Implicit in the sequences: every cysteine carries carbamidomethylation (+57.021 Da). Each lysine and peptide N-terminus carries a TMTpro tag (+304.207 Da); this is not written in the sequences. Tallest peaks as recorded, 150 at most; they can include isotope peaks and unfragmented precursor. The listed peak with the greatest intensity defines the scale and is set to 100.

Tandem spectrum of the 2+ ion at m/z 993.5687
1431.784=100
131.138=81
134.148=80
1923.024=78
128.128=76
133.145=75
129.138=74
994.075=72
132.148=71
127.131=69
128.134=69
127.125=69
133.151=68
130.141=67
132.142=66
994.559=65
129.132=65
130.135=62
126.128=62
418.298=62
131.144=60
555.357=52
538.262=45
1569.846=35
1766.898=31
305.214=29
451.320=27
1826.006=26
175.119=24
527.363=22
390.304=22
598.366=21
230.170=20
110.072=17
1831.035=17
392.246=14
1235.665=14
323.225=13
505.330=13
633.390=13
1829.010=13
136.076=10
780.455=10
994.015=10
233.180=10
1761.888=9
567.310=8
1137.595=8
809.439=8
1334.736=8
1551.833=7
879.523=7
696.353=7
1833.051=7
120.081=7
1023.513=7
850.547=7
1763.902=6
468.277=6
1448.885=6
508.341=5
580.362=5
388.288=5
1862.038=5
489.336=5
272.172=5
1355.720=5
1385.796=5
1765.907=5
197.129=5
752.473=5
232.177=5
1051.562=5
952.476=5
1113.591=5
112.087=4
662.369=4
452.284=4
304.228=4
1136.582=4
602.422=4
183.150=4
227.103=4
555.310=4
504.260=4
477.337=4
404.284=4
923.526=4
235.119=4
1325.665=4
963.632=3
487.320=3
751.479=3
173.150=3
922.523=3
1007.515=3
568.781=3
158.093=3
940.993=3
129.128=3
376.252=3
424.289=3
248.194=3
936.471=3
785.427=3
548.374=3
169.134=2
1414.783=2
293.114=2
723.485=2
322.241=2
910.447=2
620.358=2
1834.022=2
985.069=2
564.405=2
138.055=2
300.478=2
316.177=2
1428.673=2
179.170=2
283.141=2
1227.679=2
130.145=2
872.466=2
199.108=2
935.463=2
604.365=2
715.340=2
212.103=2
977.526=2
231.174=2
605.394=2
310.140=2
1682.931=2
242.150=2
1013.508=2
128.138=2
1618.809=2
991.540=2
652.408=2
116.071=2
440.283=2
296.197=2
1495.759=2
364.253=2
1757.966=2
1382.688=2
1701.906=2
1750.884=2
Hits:
1. LHPVVLASIVDSFER [high]
Modified residues: only the fixed ones
Monoisotopic mass: 1985.1271 Da
Intensity explained: 66%
Backbone bonds with an ion: 9 of 14
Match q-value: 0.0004
Organism: Python bivittatus
Measured neutral mass: 1985.123 Da
Order taken from the database: S8-D11, S12-E14
Fragment annotation: [(110.072, "Imm-H"), (112.087, "Imm-R-NH3"), (120.081, "Imm-F"), (126.128, "reporter"), (127.125, "reporter"), (127.131, "reporter"), (128.128, "reporter"), (128.134, "reporter"), (128.138, "reporter"), (129.128, "reporter"), (129.132, "reporter"), (129.138, "reporter"), (130.135, "reporter"), (130.141, "reporter"), (130.145, "reporter"), (131.138, "reporter"), (131.144, "reporter"), (132.142, "reporter"), (132.148, "reporter"), (133.145, "reporter"), (133.151, "reporter"), (134.148, "reporter"), (158.093, "y1-NH3"), (169.134, "internal PV-CO"), (175.119, "y1"), (197.129, "internal PV"), (235.119, "internal HP"), (296.197, "internal PVV"), (305.214, "tag ion"), (390.304, "a1"), (418.298, "b1"), (527.363, "a2"), (538.262, "y4"), (555.357, "b2"), (652.408, "b3"), (723.485, "a4"), (751.479, "b4"), (850.547, "b5"), (952.476, "y8"), (963.632, "b6"), (1023.513, "y9"), (1235.665, "y11"), (1334.736, "y12"), (1431.784, "y13"), (1448.885, "b11")]

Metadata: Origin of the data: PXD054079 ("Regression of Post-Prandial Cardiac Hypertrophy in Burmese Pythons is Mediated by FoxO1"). The biological material was derived from Python bivittatus. Sample details: material: heart ventricle tissue; mixed: pooled feeding timepoints (TMT multiplex). The proteins were cleaved with trypsin. Instrument used: Q Exactive HF-X. Fragment m/z values are singly charged equivalents where a charge could be assigned, and as recorded otherwise.